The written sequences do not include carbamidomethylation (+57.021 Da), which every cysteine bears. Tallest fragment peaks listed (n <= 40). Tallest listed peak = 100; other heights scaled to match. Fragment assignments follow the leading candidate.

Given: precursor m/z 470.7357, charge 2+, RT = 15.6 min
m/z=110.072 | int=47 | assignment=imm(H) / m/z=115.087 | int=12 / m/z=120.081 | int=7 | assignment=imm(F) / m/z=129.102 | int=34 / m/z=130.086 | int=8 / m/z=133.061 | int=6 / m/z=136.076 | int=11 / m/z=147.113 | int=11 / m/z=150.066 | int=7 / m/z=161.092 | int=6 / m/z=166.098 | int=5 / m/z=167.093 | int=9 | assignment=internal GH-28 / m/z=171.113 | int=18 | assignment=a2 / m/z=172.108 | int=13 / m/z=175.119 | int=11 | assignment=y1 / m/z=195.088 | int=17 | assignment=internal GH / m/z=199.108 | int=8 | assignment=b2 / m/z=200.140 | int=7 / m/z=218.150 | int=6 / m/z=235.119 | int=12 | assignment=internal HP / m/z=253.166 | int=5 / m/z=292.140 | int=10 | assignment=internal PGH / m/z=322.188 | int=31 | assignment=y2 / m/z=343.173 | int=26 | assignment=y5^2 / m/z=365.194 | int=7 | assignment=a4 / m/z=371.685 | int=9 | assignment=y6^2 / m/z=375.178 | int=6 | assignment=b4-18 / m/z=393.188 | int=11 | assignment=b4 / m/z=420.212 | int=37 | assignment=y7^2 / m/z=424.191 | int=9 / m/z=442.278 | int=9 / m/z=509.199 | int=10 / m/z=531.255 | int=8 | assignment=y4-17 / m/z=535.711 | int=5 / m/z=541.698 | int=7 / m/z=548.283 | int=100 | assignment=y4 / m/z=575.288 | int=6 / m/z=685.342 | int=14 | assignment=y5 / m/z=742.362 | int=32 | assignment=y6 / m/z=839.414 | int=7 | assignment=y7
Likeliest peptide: TPGHPEFR
Assignment confidence: near certain
Mods: none | Precursor error: +0.6 ppm | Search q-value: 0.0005 | Protein: Transketolase (tkt, P9WG25) | Organism: Mycobacterium tuberculosis | Order not fixed by the main ion series: P5-E6

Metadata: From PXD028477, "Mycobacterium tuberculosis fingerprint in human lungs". The study covers Homo sapiens and Mycobacterium tuberculosis H37Rv. Sample details: material: exhaled breath condensate; extract: total protein, trypsin digest. The peptides result from digestion with trypsin. Spectra were acquired on Q Exactive HF-X.